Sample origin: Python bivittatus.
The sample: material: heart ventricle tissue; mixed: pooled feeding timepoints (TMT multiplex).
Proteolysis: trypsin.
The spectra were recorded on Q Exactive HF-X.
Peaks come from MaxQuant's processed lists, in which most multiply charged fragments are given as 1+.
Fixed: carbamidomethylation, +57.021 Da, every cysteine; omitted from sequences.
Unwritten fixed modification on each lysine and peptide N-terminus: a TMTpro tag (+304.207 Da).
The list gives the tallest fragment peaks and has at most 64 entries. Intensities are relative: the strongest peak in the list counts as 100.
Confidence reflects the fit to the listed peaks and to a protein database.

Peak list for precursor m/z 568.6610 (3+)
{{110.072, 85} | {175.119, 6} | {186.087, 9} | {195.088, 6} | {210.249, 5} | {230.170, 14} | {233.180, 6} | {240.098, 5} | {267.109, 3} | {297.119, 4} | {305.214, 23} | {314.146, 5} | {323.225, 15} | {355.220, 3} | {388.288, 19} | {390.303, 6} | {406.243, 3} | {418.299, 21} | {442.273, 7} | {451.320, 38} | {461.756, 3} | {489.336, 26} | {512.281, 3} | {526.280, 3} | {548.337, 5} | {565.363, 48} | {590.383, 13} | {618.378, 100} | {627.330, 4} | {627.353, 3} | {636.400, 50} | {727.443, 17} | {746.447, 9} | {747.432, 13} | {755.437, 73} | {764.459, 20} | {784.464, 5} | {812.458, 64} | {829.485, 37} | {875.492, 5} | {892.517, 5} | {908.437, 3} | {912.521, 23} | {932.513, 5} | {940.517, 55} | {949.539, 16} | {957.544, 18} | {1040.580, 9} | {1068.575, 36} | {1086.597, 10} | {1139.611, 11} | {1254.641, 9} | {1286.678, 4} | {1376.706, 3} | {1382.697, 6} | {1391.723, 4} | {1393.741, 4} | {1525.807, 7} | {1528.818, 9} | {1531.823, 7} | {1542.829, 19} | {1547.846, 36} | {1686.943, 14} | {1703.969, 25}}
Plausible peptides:
1. LAEHGQQANK, 0.99
Chemical formula: C61[13C]14H124N18[15N]4O22
Precursor mass error: +0.0 ppm
Intensity explained: 76%
Cleavages seen: 9 of 9
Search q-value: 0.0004
Precursor neutral mass: 1702.961 Da
Explained peaks:
  618.38 b3+
  110.07 imm(H)
  755.44 b4+
  812.46 b5+
  940.52 b6+
  636.40 y3+
  565.36 y2+
  451.32 y1+
  1068.58 b7+
  489.34 b2+
  1703.97 parent+
  912.52 a6+
  305.21 intact tag
  418.30 b1+
  764.46 y4+
  727.44 a4+
  949.54 y6+
  590.38 a3+
  747.43 y4-NH3+
  1139.61 b8+
  1086.60 y7+
  186.09 int GQ
  1040.58 a7+
  746.45 y4-H2O+
  390.30 a1+
  195.09 int HG
  932.51 y6-NH3+
  548.34 y2-NH3+
  875.49 y5-NH3+
  314.15 int GQQ
  892.52 y5+
  784.46 a5+
  627.33 b9++
  1286.68 y9+
  461.76 b6-H2O++
  526.28 b7-NH3++
  267.11 int EH